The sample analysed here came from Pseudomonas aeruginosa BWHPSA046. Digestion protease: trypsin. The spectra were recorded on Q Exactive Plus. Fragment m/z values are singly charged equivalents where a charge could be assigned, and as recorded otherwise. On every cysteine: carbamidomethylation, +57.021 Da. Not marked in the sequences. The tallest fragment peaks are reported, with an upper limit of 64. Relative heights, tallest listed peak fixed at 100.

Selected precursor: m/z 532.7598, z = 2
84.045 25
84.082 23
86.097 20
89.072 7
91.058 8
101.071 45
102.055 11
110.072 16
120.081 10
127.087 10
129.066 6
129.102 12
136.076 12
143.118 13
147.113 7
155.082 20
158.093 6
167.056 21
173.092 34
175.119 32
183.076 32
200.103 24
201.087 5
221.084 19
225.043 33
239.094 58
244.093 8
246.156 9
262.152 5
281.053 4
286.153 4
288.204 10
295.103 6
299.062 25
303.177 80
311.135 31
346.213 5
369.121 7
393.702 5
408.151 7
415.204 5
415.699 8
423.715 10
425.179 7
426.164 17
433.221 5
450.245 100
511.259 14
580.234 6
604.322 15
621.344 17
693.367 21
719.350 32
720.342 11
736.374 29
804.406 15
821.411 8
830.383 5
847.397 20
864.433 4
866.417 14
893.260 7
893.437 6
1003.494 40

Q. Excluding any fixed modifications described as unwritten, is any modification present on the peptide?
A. Yes, this peptide carries carbamylation on K5.

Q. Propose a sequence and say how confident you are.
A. EAQDK[Carbamyl]FGAR
Match probability: 0.90
Next best: none in contention

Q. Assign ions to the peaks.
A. y1 at 175.119, y2 at 246.156, y3 at 303.177, y4 at 450.245, y5 at 621.344, y6 at 736.374, y7 at 864.433, b2 at 201.087, y1-NH3 at 158.093, y3-NH3 at 286.153, y4-NH3 at 433.221, y5-NH3 at 604.322, y6-NH3 at 719.350, y7-H2O^2 at 423.715, b2-H2O at 183.076, b3-H2O at 311.135, b4-H2O at 426.164, a1 at 102.055, a2 at 173.092, GA internal at 129.066, AQ internal at 200.103, QD internal at 244.093, E-H2O immonium at 84.045, Q immonium at 101.071, F immonium at 120.081

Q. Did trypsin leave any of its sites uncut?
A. Zero.